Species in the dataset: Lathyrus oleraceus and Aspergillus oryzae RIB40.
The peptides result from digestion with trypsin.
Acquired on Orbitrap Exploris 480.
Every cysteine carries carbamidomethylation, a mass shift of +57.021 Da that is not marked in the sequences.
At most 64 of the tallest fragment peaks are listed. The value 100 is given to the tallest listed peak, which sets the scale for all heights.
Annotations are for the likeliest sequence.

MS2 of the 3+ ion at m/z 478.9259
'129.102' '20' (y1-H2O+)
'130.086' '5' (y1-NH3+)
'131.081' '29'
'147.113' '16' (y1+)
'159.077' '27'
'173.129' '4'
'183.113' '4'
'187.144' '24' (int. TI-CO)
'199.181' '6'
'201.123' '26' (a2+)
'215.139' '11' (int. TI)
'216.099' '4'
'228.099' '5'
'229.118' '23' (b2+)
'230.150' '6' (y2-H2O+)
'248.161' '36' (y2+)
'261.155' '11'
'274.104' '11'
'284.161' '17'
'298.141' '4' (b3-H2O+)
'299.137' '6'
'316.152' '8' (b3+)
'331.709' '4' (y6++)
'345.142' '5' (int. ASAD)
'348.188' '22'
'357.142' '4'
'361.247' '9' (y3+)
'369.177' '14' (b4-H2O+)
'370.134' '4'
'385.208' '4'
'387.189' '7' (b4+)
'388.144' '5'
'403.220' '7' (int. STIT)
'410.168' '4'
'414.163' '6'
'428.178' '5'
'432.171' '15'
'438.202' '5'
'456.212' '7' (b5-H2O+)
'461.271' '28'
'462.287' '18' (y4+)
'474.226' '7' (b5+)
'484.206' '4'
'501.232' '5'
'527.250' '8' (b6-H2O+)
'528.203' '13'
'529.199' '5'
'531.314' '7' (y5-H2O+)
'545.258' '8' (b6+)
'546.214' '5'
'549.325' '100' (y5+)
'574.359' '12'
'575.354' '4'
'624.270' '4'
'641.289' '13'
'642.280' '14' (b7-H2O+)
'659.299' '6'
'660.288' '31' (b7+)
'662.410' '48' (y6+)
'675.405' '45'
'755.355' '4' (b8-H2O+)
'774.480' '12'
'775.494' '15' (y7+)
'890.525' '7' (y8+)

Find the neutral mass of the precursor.
Multiplying (m/z − 1.00728) by 3 gives a neutral mass of 1433.756 Da.

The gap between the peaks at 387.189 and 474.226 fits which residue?
Peak-to-peak difference 87.037; matches serine (S), residue mass 87.032.

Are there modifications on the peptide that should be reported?
No.

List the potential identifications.
VESASADLISTITK - 0.99
Likely also present: GTDGSQIVTILSNK [z=3] - 159.08 -> b2+, 261.16 -> y2+, 274.10 -> b3+, 348.19 -> y3+, 461.27 -> y4+, 546.21 -> b6+, 574.36 -> y5+, 659.30 -> b7+, 675.41 -> y6+